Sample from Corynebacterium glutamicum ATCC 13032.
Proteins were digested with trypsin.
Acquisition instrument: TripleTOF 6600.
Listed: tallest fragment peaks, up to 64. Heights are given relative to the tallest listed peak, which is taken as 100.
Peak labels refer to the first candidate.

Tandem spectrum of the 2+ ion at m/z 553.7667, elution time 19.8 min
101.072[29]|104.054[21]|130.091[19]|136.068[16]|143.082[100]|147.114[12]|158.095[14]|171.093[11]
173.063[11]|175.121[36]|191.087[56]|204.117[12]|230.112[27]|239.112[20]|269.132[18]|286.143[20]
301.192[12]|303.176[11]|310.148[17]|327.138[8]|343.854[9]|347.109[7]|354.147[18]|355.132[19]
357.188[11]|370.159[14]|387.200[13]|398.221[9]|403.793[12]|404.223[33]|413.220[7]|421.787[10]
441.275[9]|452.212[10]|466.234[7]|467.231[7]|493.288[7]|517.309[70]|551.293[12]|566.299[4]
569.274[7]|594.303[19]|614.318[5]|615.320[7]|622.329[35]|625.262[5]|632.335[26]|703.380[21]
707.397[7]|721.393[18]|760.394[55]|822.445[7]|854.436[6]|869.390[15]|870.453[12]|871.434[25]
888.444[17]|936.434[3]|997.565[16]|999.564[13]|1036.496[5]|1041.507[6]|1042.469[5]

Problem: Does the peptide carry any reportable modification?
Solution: None to report.

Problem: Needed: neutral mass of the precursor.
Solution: First m/z − 1.00728, then × 2: 1105.519 Da.

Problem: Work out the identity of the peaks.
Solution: Q immonium = 101.072, M immonium = 104.054, y1-NH3 = 158.095, y1 = 175.121, a2 = 191.087, y2 = 303.176, y3-NH3 = 387.200, y3 = 404.223, y4 = 517.309, y5-H2O = 614.318, y5-NH3 = 615.320, y5 = 632.335, y6 = 703.380, y7 = 760.394, y8-H2O = 870.453, y8-NH3 = 871.434, y8 = 888.444

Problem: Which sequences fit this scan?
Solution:
* SMQGADLTQR (prob. 0.99)

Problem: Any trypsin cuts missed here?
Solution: Zero missed sites.

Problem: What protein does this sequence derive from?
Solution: Ribonuclease J (rnj, P54122), residues 134 to 143.